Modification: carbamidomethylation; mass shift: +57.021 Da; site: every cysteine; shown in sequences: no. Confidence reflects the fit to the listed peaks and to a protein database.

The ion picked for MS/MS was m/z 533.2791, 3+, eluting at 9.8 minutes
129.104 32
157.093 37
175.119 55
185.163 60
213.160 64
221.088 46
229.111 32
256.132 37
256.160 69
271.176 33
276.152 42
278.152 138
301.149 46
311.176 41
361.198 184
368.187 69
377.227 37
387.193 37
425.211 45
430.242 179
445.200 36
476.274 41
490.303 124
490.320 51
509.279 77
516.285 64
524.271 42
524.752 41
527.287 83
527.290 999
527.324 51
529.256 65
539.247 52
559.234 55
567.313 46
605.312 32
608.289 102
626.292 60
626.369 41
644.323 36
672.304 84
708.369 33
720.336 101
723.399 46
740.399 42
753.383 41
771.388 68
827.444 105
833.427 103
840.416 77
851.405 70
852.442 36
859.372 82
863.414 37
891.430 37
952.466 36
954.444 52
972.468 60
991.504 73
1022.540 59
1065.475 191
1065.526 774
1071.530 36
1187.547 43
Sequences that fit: {"LVADTDGVSNVPPGTR": "very likely"}
Mods: none; Theoretical neutral mass: 1596.8107 Da; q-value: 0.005; Residues the ladder does not order: L1-V2, A3-V8, P13-T15
Fragment ions: 175.119: y1; 185.163: a2; 213.160: b2; 256.132: int PGT; 301.149: int VSN; 430.242: y4; 509.279: y5-18; 527.290: y5; 626.369: y6; 740.399: y7; 753.383: b8-18; 771.388: b8; 827.444: y8; 840.416: b9-18; 954.444: b10-18; 972.468: b10; 1071.530: b11

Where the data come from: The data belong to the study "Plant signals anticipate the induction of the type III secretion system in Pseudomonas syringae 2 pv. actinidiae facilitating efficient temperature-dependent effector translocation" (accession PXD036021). The analysed material came from Pseudomonas syringae. The digest was prepared with trypsin. Recorded on TripleTOF 5600.